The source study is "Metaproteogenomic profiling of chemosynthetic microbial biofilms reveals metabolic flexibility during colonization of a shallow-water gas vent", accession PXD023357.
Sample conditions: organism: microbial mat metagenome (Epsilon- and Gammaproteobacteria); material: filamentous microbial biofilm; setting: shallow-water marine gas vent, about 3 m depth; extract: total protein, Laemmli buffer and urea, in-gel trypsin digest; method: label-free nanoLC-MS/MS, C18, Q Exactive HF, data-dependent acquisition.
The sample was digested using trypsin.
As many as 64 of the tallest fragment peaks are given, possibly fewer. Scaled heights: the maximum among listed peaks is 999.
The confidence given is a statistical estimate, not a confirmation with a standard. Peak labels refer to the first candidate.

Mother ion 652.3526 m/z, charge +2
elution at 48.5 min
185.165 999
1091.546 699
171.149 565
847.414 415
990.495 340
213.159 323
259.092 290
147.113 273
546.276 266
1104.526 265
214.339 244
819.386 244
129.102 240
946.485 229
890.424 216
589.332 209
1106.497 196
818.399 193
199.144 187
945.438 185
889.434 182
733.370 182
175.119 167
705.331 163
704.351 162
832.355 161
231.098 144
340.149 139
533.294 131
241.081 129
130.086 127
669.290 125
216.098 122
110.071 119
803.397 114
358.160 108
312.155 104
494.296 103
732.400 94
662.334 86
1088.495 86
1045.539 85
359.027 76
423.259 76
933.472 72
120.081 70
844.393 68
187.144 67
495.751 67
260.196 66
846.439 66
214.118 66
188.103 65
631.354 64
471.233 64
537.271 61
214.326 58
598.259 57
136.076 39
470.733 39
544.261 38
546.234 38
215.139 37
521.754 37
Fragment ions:
- 110.07: H immonium
- 129.10: y1-H2O+
- 130.09: y1-NH3+
- 136.08: Y immonium
- 147.11: y1+
- 185.17: a2+
- 213.16: b2+
- 260.20: y2+
- 423.26: y3+
- 494.30: y4+
- 495.75: y9++
- 537.27: y10-H2O++
- 546.28: y10++
- 631.35: y5+
- 732.40: y6+
- 846.44: y7+
- 933.47: y8+
- 990.50: y9+
- 1091.55: y10+
First choice: VITGSNTHAYIK - firm
Modified residues: none; Chemical formula: C58H94N16O18; Share of listed intensity explained: 38%; Cleavages seen: 10 of 11; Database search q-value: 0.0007; Neutral mass: 1302.691 Da; Stretches of unproven order: V1-I2